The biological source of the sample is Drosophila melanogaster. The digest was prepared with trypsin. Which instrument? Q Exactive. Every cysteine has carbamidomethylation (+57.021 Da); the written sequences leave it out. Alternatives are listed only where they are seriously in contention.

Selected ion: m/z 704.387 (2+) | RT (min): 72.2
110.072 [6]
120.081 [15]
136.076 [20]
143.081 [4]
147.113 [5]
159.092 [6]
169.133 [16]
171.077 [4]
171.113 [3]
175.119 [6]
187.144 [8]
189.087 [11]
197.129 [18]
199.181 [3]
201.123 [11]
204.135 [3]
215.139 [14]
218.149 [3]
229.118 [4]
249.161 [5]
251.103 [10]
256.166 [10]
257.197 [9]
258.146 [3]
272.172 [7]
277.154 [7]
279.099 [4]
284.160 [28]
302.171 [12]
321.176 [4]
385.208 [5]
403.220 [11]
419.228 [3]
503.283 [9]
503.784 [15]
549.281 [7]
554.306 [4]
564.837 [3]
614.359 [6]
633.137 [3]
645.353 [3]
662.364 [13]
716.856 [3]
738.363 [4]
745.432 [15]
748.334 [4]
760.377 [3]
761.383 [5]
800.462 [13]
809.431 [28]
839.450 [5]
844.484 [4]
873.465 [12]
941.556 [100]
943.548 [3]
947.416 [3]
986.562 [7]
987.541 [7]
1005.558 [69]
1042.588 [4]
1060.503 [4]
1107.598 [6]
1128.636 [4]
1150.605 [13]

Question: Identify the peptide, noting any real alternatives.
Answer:
  TSLTPVFINIM[+15.9949]R, 0.99

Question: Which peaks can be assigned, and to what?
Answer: 175.12 = y1+, 549.28 = y4+, 662.36 = y5+, 809.43 = y6+, 1005.56 = y8+, 503.28 = y8++, 189.09 = b2+, 302.17 = b3+, 403.22 = b4+, 745.43 = y6-CH4SO+, 941.56 = y8-CH4SO+, 645.35 = y11-NH3++, 171.08 = b2-H2O+, 284.16 = b3-H2O+, 385.21 = b4-H2O+, 120.08 = imm(F)